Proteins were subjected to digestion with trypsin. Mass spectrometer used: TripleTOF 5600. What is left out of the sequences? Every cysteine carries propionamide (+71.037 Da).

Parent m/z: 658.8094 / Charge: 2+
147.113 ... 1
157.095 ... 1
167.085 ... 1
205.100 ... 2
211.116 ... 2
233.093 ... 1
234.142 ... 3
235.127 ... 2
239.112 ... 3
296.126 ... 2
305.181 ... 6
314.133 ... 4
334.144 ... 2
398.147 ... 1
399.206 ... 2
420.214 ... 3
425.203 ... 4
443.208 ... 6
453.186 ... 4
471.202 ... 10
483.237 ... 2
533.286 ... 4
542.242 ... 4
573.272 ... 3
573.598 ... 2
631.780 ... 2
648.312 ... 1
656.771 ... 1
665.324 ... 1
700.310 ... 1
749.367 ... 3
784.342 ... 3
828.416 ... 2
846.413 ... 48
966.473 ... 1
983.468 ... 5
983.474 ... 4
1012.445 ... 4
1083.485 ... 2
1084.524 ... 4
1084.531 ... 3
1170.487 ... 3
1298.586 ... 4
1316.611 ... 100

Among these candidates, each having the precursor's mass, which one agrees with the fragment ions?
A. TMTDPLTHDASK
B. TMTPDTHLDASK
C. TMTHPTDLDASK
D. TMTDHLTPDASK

Answer: C

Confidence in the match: 99%
Explained peaks: 147.113 (y1), 205.100 (a2), 233.093 (b2), 234.142 (y2), 239.112 (internal-TH), 296.126 (internal-PTD-H2O), 305.181 (y3), 314.133 (internal-PTD), 334.144 (b3), 420.214 (y4), 443.208 (a4), 453.186 (b4-H2O), 471.202 (b4), 483.237 (y9-H2O++), 533.286 (y5), 542.242 (b10++), 648.312 (y6), 749.367 (y7), 784.342 (b7), 828.416 (y8-H2O), 846.413 (y8), 983.474 (y9), 1012.445 (b9), 1083.485 (b10), 1084.524 (y10), 1170.487 (b11), 1316.611 (prec)